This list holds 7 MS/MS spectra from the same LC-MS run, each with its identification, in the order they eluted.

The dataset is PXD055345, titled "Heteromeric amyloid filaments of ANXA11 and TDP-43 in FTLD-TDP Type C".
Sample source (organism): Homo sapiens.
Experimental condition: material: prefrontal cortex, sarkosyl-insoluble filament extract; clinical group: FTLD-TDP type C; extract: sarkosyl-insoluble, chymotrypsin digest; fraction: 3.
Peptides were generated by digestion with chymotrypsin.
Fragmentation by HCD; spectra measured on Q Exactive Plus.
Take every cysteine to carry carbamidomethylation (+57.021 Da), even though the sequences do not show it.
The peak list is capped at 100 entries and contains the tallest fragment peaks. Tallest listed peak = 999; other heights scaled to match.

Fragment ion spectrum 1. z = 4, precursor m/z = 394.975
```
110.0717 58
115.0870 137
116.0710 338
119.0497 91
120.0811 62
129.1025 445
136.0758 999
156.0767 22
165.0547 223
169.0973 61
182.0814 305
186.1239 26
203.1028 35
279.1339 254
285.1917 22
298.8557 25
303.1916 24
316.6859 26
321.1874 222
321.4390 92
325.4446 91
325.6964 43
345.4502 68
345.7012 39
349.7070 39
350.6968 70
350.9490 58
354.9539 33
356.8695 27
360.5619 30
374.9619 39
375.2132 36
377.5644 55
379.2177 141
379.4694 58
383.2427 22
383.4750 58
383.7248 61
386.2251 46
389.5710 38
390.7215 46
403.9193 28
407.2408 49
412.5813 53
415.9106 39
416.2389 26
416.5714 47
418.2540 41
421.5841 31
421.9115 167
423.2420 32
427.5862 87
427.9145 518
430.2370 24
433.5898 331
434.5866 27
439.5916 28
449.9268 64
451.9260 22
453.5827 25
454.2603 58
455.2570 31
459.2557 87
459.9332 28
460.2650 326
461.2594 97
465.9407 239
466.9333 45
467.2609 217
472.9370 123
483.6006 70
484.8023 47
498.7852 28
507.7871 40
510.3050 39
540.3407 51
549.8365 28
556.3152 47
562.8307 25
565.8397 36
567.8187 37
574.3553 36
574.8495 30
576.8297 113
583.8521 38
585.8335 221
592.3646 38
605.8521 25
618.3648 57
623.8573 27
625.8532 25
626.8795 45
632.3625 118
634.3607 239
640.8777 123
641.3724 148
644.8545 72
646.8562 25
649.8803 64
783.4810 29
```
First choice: KGVKDRVKGKSDPY
Probability correct: 99%
PTMs: none
Monoisotopic mass: 1575.8733 Da
Precursor neutral mass: 1575.871 Da
Stretches of unproven order: K4-V7, K8-G9, K10-S11
Peak assignments:
- 136.0758: Y immonium
- 169.0973: b2-NH3
- 182.0814: y1
- 186.1239: b2
- 279.1339: y2
- 285.1917: b3
- 383.2427: b7-H2O++
- 390.7215: precursor-NH3++++
- 433.5898: b12+++
- 465.9407: b13+++
- 483.6006: y13+++
- 484.8023: b9++
- 510.3050: b5-H2O
- 540.3407: b10-NH3++
- 583.8521: b11-NH3++
- 592.3646: b11++
- 640.8777: b12-H2O++
- 641.3724: b12-NH3++
- 646.8562: y11++
- 649.8803: b12++
- 783.4810: b7

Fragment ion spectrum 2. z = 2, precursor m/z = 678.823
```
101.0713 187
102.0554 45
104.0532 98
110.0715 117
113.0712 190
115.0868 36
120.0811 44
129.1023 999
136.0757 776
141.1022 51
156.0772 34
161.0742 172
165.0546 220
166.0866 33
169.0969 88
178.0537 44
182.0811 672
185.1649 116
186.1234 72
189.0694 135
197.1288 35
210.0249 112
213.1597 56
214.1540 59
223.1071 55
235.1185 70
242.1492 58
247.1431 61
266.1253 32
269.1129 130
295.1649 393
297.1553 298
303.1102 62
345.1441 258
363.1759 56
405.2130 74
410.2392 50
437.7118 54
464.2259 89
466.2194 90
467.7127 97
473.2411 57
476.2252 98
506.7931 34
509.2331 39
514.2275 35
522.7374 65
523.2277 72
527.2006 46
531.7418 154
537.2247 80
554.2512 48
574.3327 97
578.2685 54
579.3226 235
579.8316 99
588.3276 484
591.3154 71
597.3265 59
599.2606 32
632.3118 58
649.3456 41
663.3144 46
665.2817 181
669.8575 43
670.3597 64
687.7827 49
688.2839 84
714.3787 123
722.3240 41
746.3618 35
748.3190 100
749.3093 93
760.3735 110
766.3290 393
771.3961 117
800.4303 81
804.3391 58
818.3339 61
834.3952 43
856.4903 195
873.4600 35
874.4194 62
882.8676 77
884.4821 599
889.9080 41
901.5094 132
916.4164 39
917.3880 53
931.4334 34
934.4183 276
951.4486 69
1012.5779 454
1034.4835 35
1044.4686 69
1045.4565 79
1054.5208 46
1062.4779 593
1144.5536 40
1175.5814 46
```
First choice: GMNPHQTPAQLY
Probability correct: 99%
PTMs: none
Monoisotopic mass: 1355.6292 Da
Precursor neutral mass: 1355.631 Da
Stretches of unproven order: G1-M2, P4-H5, P8-A9
Peak assignments:
- 101.0713: Q immonium
- 104.0532: M immonium
- 110.0715: H immonium
- 136.0757: Y immonium
- 161.0742: a2
- 182.0811: y1
- 189.0694: b2
- 295.1649: y2
- 297.1553: int PAQ
- 303.1102: b3
- 363.1759: int PHQ
- 405.2130: y3-H2O
- 410.2392: int PAQL
- 464.2259: int PHQT
- 467.7127: b9++
- 522.7374: b10-H2O++
- 523.2277: b10-NH3++
- 531.7418: b10++
- 537.2247: b5
- 591.3154: y5
- 632.3118: int PHQTPA
- 665.2817: b6
- 748.3190: b7-H2O
- 749.3093: b7-NH3
- 766.3290: b7
- 916.4164: b9-H2O
- 917.3880: b9-NH3
- 934.4183: b9
- 1034.4835: a10
- 1044.4686: b10-H2O
- 1045.4565: b10-NH3
- 1054.5208: y9
- 1062.4779: b10

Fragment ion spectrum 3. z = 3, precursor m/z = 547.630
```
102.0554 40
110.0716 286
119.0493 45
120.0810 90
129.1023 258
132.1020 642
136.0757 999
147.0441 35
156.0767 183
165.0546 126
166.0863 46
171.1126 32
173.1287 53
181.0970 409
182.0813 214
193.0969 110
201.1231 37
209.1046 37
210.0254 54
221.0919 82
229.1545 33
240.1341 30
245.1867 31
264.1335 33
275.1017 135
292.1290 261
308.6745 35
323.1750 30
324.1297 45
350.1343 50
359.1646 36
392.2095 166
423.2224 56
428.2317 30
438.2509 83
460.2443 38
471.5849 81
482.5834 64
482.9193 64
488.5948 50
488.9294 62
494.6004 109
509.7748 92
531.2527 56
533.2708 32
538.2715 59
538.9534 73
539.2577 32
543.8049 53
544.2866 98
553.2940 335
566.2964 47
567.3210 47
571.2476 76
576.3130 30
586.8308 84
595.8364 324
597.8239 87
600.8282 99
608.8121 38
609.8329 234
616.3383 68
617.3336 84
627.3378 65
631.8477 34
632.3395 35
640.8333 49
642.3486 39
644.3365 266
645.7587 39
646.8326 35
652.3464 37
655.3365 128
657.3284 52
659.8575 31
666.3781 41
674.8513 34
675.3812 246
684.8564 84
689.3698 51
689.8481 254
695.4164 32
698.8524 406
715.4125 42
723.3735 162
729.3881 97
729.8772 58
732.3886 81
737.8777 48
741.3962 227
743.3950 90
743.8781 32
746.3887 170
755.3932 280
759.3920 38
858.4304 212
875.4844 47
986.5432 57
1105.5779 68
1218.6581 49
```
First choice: YQPRALEKHADSIL
Probability correct: 90%
PTMs: none
Monoisotopic mass: 1639.8682 Da
Precursor neutral mass: 1639.868 Da
Stretches of unproven order: Y1-Q2, P3-K8, H9-A10, D11-S12
Peak assignments:
- 102.0554: E immonium
- 110.0716: H immonium
- 132.1020: y1
- 136.0757: Y immonium
- 173.1287: int SI-CO
- 201.1231: int SI
- 209.1046: int HA
- 245.1867: y2
- 264.1335: a2
- 275.1017: b2-NH3
- 292.1290: b2
- 324.1297: int HAD
- 553.2940: b9-H2O++
- 567.3210: int PRALE
- 597.8239: b10++
- 655.3365: y6
- 666.3781: y12-H2O++
- 675.3812: y12++
- 689.8481: b12-H2O++
- 695.4164: int PRALEK
- 698.8524: b12++
- 746.3887: b13-H2O++
- 755.3932: b13++
- 986.5432: b8

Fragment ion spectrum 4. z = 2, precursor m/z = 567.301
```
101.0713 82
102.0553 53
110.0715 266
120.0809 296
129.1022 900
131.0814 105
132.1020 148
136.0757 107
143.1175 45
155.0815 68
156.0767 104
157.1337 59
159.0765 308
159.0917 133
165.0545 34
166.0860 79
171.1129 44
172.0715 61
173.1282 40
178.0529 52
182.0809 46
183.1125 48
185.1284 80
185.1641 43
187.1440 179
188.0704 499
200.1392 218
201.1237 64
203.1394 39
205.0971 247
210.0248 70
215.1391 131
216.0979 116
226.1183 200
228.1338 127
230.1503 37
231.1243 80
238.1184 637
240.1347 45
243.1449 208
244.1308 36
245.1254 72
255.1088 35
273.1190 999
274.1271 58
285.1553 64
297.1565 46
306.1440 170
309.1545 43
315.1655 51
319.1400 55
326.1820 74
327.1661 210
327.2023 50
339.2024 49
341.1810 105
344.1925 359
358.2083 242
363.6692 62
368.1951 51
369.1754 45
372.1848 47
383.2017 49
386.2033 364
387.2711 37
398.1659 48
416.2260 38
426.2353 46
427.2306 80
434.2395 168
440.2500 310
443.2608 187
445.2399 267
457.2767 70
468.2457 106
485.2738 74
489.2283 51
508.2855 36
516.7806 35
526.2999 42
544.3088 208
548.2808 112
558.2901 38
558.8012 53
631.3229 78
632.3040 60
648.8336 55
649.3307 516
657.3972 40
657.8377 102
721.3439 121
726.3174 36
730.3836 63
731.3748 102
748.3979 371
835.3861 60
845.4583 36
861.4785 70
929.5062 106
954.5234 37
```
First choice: TGNLVTNKTW
Probability correct: 99%
PTMs: none
Monoisotopic mass: 1132.5877 Da
Precursor neutral mass: 1132.587 Da
Stretches of unproven order: none
Peak assignments:
- 131.0814: a2
- 159.0765: b2
- 159.0917: W immonium
- 205.0971: y1
- 245.1254: a3
- 255.1088: b3-H2O
- 273.1190: b3
- 285.1553: int GNL
- 297.1565: int VTN-H2O
- 306.1440: y2
- 315.1655: int VTN
- 326.1820: int TNK-H2O
- 327.2023: int NLV
- 344.1925: int TNK
- 358.2083: a4
- 368.1951: b4-H2O
- 369.1754: b4-NH3
- 386.2033: b4
- 416.2260: y3-H2O
- 434.2395: y3
- 443.2608: int VTNK
- 445.2399: int TNKT
- 457.2767: a5
- 468.2457: b5-NH3
- 485.2738: b5
- 516.7806: y9++
- 548.2808: y4
- 558.2901: precursor-H2O++
- 631.3229: y5-H2O
- 632.3040: y5-NH3
- 649.3307: y5
- 730.3836: y6-H2O
- 731.3748: y6-NH3
- 748.3979: y6
- 861.4785: y7
- 929.5062: b9

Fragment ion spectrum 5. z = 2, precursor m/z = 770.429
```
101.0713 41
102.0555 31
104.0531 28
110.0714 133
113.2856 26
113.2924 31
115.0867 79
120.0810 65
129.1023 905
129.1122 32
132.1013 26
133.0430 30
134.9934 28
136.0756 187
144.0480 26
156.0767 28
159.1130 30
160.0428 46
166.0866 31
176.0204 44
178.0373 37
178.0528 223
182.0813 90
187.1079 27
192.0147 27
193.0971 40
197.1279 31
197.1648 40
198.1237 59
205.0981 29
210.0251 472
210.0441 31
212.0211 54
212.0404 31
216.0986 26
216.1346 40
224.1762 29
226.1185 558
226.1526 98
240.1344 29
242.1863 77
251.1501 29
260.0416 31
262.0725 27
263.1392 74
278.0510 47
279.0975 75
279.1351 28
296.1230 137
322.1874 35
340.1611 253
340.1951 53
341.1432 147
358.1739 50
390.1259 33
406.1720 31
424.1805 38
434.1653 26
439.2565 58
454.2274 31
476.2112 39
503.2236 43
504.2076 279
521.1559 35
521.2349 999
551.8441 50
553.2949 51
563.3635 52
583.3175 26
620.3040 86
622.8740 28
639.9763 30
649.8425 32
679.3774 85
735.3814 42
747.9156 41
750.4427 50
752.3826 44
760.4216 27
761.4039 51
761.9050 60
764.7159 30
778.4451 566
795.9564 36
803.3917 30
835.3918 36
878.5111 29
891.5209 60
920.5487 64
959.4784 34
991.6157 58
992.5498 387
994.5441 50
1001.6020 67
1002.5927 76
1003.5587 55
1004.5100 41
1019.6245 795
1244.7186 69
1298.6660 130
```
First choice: KIPKNPELVPQNY
Probability correct: 99%
PTMs: none
Monoisotopic mass: 1538.8457 Da
Precursor neutral mass: 1538.843 Da
Stretches of unproven order: K1-I2, P3-N5, P6-L8
Peak assignments:
- 101.0713: Q immonium
- 102.0555: E immonium
- 136.0756: Y immonium
- 182.0813: y1
- 224.1762: b2-H2O
- 242.1863: b2
- 279.0975: y2-NH3
- 296.1230: y2
- 340.1611: int PQN
- 340.1951: int PKN
- 341.1432: int NPE
- 406.1720: y3-H2O
- 424.1805: y3
- 439.2565: int PELV
- 454.2274: int NPEL
- 503.2236: y4-H2O
- 504.2076: y4-NH3
- 521.2349: y4
- 563.3635: b5-H2O
- 620.3040: y5
- 622.8740: b11++
- 649.8425: y11++
- 679.3774: int PKNPEL
- 761.9050: precursor-NH3++
- 920.5487: b8
- 959.4784: y8
- 1001.6020: b9-H2O
- 1002.5927: b9-NH3
- 1019.6245: b9
- 1244.7186: b11
- 1298.6660: y11

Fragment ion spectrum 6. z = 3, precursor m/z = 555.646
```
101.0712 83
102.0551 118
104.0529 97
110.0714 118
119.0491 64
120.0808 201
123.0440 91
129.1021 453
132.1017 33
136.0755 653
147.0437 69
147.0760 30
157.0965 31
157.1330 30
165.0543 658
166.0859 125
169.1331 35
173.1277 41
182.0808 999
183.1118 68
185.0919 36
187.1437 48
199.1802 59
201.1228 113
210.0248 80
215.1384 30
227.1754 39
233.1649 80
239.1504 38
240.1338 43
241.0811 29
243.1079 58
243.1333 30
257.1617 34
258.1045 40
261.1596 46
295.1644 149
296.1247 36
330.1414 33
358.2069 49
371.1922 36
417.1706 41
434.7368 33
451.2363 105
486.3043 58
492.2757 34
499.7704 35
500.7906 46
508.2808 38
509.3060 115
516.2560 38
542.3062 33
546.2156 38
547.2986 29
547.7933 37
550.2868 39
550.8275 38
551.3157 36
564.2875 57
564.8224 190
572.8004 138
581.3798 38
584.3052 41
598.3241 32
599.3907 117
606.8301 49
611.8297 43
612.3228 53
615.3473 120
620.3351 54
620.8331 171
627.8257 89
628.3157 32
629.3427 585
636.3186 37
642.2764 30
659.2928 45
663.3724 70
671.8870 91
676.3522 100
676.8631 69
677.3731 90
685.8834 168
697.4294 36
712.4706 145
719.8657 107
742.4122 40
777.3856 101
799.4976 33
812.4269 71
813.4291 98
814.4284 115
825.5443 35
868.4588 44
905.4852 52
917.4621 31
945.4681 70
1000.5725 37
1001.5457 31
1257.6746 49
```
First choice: KQTKIISSNQELIY
Probability correct: 99%
PTMs: none
Monoisotopic mass: 1663.9145 Da
Precursor neutral mass: 1663.916 Da
Stretches of unproven order: K1-Q2, S8-N9
Peak assignments:
- 101.0712: Q immonium
- 102.0551: E immonium
- 120.0808: b2-H2O++
- 136.0755: Y immonium
- 173.1277: int IS-CO
- 182.0808: y1
- 183.1118: int IS-H2O
- 199.1802: int II-CO
- 201.1228: int IS
- 215.1384: int EL-CO
- 227.1754: int II
- 239.1504: b2-H2O
- 240.1338: b2-NH3
- 243.1079: int NQ
- 243.1333: int EL
- 257.1617: b2
- 295.1644: y2
- 330.1414: int SNQ
- 358.2069: b3
- 371.1922: int QEL
- 417.1706: int SSNQ
- 486.3043: b4
- 492.2757: b9-NH3++
- 500.7906: b9++
- 564.8224: b10++
- 581.3798: b5-H2O
- 599.3907: b5
- 620.3351: b11-H2O++
- 620.8331: b11-NH3++
- 629.3427: b11++
- 677.3731: b12-NH3++
- 685.8834: b12++
- 712.4706: b6
- 799.4976: b7
- 1000.5725: b9
- 1257.6746: b11

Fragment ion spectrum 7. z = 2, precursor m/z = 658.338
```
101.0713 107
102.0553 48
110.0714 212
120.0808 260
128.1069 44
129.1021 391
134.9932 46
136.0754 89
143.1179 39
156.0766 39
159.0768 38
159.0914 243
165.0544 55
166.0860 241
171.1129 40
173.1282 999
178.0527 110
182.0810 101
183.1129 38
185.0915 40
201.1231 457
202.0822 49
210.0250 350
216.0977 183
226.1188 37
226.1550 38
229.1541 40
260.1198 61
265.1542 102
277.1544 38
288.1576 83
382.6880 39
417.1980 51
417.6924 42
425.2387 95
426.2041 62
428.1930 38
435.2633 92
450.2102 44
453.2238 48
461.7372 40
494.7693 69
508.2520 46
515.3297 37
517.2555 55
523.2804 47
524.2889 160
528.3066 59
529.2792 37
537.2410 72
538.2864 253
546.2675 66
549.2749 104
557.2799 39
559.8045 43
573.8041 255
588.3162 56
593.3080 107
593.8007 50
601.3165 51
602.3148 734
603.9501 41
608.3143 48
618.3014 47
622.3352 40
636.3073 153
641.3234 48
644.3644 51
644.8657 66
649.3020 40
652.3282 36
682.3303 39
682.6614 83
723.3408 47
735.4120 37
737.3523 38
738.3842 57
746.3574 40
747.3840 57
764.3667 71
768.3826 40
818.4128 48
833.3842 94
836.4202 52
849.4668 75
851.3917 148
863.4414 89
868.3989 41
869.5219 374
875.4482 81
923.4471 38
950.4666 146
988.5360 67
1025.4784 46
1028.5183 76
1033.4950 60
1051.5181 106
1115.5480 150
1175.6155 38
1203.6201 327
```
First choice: TVSPNTHVSQVF
Probability correct: 95%
PTMs: none
Monoisotopic mass: 1314.6568 Da
Precursor neutral mass: 1314.661 Da
Stretches of unproven order: T1-V2, P4-H7
Peak assignments:
- 101.0713: Q immonium
- 110.0714: H immonium
- 120.0808: F immonium
- 166.0860: y1
- 173.1282: a2
- 183.1129: b2-H2O
- 201.1231: b2
- 265.1542: y2
- 288.1576: b3
- 450.2102: int PNTH
- 453.2238: b9-H2O++
- 517.2555: b10-H2O++
- 549.2749: y10-H2O++
- 636.3073: int PNTHVS
- 737.3523: b7
- 818.4128: b8-H2O
- 836.4202: b8
- 923.4471: b9
- 1028.5183: y9
- 1033.4950: b10-H2O
- 1051.5181: b10
- 1115.5480: y10